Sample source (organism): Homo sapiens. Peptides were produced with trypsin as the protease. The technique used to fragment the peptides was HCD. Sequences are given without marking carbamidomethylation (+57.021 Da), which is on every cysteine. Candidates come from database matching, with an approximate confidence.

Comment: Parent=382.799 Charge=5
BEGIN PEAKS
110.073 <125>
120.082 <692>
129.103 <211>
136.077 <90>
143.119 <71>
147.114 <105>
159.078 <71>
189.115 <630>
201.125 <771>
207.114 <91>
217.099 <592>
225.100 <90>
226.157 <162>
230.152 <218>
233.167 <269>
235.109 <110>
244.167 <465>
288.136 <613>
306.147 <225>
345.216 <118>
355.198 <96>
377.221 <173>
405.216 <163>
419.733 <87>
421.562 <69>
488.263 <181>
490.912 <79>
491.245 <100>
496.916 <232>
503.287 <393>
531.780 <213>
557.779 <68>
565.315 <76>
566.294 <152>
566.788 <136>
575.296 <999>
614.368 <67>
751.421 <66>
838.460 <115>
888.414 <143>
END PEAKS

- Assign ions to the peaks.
  147.114: y1, 244.167: y2, 614.368: y5, 751.421: y6, 838.460: y7, 419.733: y7 2+, 488.263: y8 2+, 531.780: y9 2+, 575.296: y10 2+, 421.562: y11 3+, 235.109: b2, 306.147: b3, 405.216: b4, 129.103: y1-H2O, 226.157: y2-H2O, 355.198: y3-NH3, 566.294: y10-H2O 2+, 566.788: y10-NH3 2+, 217.099: b2-H2O, 288.136: b3-H2O, 207.114: a2, 377.221: a4, 159.078: internal-SA, 201.125: internal-IS, 225.100: internal-SH, 110.073: immonium H, 120.082: immonium F

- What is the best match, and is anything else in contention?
  FSAVQDISSHSHNKQPK
Reliability: almost certain